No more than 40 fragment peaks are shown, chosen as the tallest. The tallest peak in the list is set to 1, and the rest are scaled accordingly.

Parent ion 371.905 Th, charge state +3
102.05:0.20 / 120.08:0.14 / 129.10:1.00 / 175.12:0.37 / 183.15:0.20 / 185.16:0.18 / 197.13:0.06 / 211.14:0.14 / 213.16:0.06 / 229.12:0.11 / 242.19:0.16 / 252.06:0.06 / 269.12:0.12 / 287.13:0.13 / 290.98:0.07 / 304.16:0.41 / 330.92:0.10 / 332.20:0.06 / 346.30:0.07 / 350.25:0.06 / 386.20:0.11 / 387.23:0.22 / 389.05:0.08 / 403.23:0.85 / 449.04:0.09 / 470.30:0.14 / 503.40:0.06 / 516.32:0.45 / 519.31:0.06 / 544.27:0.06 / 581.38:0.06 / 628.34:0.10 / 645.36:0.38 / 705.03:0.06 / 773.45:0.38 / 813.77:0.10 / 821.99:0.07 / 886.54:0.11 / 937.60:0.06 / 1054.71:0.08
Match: KVLKEIVER
Match probability: 0.99
Formula: C50H92N14O14
Calculated monoisotopic mass: 1112.6917 Da
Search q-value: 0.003
Order taken from the database: K1-V2
Assignments:
102.05: imm. E
175.12: y_1
185.16: internal VL-28
211.14: b_2-17
213.16: internal VL
229.12: internal VE
242.19: internal LK
287.13: y_2-17
304.16: y_2
386.20: y_3-17
387.23: y_6^2
403.23: y_3
470.30: b_8^2
516.32: y_4
628.34: y_5-17
645.36: y_5
773.45: y_6
886.54: y_7

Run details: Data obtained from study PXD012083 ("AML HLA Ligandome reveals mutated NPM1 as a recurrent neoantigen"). Organism: Homo sapiens. Experimental condition: material: peripheral blood mononuclear cells; clinical group: acute myeloid leukemia; extract: HLA-bound peptides (immunoprecipitation). No enzymatic digestion preceded the measurement of these peptides. Dissociation method: HCD.